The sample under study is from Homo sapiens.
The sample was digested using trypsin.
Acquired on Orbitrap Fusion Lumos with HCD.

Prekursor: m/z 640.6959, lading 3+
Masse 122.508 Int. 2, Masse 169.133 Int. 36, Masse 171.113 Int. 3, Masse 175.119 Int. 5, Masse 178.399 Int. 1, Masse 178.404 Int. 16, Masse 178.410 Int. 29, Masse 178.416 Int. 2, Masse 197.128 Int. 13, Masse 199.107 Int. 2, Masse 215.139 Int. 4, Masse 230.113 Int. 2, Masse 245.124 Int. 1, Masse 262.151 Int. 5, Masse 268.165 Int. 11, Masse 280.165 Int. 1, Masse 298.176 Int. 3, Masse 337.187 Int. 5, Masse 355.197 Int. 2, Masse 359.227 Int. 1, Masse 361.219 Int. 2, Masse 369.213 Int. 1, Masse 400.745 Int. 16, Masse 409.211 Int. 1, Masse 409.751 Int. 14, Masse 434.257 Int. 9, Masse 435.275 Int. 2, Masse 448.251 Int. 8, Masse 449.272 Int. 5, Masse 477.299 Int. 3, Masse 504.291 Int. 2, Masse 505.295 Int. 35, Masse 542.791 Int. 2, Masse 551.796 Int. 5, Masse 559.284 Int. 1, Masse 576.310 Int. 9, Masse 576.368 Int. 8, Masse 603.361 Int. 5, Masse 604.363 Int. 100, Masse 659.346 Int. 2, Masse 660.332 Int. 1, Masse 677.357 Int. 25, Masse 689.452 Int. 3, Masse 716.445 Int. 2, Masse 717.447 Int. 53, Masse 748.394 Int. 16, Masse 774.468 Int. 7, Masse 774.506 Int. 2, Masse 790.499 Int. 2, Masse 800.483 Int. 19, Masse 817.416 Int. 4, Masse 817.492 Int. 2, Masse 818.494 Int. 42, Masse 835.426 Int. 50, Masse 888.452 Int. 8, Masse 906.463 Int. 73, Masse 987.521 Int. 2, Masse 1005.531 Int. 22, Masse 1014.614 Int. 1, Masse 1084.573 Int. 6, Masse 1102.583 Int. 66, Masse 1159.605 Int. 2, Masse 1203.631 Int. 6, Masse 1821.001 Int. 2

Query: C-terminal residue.
R, that is, arginine.

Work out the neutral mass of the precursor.
Applying (m/z − 1.00728) × 3 yields 1919.066 Da.

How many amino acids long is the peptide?
Residues: 16.

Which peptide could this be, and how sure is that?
{"(tmtpro)-EAVITPVASATQSVSR": "99%"}

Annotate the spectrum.
m/z 175.119: y1
m/z 262.151: y2
m/z 361.219: y3
m/z 448.251: y4
m/z 576.310: y5
m/z 677.357: y6
m/z 748.394: y7
m/z 835.426: y8
m/z 906.463: y9
m/z 1005.531: y10
m/z 1102.583: y11
m/z 551.796: y11(2+)
m/z 1203.631: y12
m/z 434.257: b1
m/z 505.295: b2
m/z 604.363: b3
m/z 717.447: b4
m/z 818.494: b5
m/z 1014.614: b7
m/z 245.124: y2-17
m/z 559.284: y5-17
m/z 659.346: y6-18
m/z 660.332: y6-17
m/z 817.416: y8-18
m/z 409.211: y8-18(2+)
m/z 888.452: y9-18
m/z 987.521: y10-18
m/z 1084.573: y11-18
m/z 542.791: y11-18(2+)
m/z 800.483: b5-18
m/z 477.299: a2
m/z 576.368: a3
m/z 689.452: a4
m/z 790.499: a5
m/z 169.133: PV-28 internal
m/z 171.113: AV internal
m/z 197.128: PV internal
m/z 199.107: TP internal
m/z 215.139: IT internal
m/z 230.113: TQ internal
m/z 268.165: PVA internal
m/z 280.165: TPV-18 internal
m/z 298.176: TPV internal
m/z 355.197: PVAS internal
m/z 369.213: TPVA internal